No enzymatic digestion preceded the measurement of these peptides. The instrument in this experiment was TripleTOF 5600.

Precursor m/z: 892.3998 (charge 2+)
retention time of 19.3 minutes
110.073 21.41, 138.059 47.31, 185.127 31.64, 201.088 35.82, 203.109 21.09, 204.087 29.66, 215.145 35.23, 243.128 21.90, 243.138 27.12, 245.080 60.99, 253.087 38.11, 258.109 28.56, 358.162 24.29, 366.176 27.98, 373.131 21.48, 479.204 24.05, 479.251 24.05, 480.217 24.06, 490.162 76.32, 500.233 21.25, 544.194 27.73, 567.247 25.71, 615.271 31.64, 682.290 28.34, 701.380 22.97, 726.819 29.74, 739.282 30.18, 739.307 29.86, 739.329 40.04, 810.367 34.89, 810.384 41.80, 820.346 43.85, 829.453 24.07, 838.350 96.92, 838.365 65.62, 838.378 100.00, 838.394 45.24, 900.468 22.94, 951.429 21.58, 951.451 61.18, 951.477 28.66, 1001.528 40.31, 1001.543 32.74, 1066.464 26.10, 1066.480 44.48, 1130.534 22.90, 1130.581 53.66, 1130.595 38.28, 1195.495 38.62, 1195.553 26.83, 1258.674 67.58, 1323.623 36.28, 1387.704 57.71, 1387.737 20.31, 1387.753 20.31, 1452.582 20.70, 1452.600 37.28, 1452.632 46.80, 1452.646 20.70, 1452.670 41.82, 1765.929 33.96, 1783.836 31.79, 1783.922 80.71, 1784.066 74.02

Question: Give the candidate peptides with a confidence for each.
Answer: HDINSDGVLDEQELEA
ID confidence: secure, 99%
Other candidates: none close

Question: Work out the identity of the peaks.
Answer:
110.073  imm. H
201.088  y2-18
358.162  int LDE
366.176  b3
480.217  b4
500.233  int EQEL
567.247  b5
682.290  b6
726.819  b13^2
739.307  b7
820.346  b8-18
838.365  b8
951.451  b9
1066.480  b10
1452.632  b13

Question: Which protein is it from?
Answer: Nucleobindin-1 (NUCB1, Q02818), residues 252 to 267.

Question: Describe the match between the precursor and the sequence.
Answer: The error is -3.2 ppm relative to the theoretical m/z of 892.4027.

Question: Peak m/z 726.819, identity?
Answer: m/z 726.819 represents b13^2, namely the first 13 residues (HDINSDGVLDEQE), charge 2+.

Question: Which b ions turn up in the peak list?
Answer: b3, b4, b5, b6, b7, b8, b9, b10 and b13.